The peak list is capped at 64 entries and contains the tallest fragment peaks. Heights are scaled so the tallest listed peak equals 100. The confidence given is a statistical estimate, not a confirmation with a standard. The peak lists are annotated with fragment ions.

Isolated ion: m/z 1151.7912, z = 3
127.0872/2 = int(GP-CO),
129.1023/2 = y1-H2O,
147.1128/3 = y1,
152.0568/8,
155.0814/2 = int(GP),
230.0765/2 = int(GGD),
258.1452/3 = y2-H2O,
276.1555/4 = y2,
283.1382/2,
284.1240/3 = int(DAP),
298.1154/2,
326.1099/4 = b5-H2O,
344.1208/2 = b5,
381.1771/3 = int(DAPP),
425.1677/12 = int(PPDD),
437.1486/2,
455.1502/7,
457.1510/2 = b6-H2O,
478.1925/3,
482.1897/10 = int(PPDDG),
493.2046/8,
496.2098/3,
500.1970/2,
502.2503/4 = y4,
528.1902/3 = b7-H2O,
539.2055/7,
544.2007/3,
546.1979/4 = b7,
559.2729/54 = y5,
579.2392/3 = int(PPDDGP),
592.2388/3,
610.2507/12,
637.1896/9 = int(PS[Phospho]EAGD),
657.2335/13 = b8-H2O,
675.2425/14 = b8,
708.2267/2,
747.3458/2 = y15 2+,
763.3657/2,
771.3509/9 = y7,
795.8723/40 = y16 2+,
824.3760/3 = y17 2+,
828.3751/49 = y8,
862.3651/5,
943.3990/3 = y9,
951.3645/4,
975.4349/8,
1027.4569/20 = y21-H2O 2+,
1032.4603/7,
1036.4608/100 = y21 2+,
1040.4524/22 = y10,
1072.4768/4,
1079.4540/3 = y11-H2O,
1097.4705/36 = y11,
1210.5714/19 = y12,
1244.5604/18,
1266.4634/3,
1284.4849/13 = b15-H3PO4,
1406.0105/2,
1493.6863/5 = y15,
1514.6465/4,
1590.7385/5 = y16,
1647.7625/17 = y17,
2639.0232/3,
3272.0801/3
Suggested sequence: GGGGDMAEPS[Phospho]EAGDAPPDDGPPGELGPDGPDGPEEK
P(correct): 90%
Modifications: phosphorylation on S10
Monoisotopic mass: 3452.3511 Da
Backbone bonds with an ion: 17 of 35
Protein's organism: Homo sapiens
Neutral mass: 3452.352 Da
Order taken from the database: G1-D5, M6-A7, P9-A15, P16-D19, P22-E24, P30-D31, P33-E34

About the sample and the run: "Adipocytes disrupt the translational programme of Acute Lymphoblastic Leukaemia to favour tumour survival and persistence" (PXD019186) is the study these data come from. Biological source: Homo sapiens. The sample: strain: Nalm-6; material: leukaemia cells isolated from co-culture; health: acute lymphoblastic leukaemia; medium: RPMI 1640 with 10% FBS; extract: phosphopeptides (TiO2 enrichment). Cleavage enzyme: trypsin. MS used: Q Exactive.